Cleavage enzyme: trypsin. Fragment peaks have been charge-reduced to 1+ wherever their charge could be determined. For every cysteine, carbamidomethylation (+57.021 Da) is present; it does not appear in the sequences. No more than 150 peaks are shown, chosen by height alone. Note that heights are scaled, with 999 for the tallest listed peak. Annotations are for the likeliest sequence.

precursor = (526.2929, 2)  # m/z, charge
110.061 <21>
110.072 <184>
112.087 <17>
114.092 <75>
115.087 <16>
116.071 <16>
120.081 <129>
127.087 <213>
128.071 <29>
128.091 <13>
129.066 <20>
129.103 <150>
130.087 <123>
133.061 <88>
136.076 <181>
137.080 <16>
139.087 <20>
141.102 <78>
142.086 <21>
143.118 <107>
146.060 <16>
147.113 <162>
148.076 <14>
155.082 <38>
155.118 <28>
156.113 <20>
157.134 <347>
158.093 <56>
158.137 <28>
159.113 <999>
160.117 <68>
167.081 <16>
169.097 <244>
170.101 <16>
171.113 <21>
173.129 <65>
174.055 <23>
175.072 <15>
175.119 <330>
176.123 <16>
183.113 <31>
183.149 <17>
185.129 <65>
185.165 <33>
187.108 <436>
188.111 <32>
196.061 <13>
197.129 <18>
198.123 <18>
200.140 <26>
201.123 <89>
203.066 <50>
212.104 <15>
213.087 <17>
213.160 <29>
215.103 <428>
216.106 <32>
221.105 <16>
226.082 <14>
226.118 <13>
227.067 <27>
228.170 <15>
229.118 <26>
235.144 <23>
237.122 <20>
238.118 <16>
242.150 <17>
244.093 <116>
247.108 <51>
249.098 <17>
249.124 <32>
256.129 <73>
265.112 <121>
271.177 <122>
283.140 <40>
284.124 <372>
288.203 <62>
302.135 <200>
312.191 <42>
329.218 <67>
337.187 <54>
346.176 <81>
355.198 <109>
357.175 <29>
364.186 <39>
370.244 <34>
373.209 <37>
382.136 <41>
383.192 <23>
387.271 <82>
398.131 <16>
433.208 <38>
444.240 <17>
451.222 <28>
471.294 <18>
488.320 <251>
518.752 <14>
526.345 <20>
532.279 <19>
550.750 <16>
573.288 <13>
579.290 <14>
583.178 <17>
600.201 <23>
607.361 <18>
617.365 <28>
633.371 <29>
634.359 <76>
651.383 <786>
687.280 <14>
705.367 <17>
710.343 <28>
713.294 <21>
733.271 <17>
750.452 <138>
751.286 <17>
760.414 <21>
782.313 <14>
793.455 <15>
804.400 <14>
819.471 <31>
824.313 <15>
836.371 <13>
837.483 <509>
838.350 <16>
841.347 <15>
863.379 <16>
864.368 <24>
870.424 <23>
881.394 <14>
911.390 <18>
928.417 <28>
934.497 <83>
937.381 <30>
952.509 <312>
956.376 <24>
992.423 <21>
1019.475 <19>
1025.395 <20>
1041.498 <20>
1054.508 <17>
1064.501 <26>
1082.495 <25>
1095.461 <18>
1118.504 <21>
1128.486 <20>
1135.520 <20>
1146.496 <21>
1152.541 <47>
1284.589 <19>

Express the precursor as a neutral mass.
A neutral mass of 1050.571 Da follows from (m/z − 1.00728) × 2.

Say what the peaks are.
112.087	R-17 immonium
136.076	Y immonium
137.080	Y immonium 13C
158.093	y1-17
173.129	internal-TV-28
175.072	internal-DS-28
175.119	y1
176.123	y1 13C
183.113	internal-TV-18
185.165	internal-VL-28
187.108	a2
188.111	a2 13C
201.123	internal-TV
203.066	internal-DS
213.160	internal-VL
215.103	b2
216.106	b2 13C
271.177	y2-17
284.124	b3-18
288.203	y2
302.135	b3
346.176	internal-VYT-18
364.186	internal-VYT
370.244	y3-17
383.192	b4-18
387.271	y3
451.222	internal-SVYT
471.294	y4-17
488.320	y4
633.371	y5-18
634.359	y5-17
651.383	y5
750.452	y6
819.471	y7-18
837.483	y7
934.497	y8-18
952.509	y8

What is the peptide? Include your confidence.
VDSVYTVLR - almost certain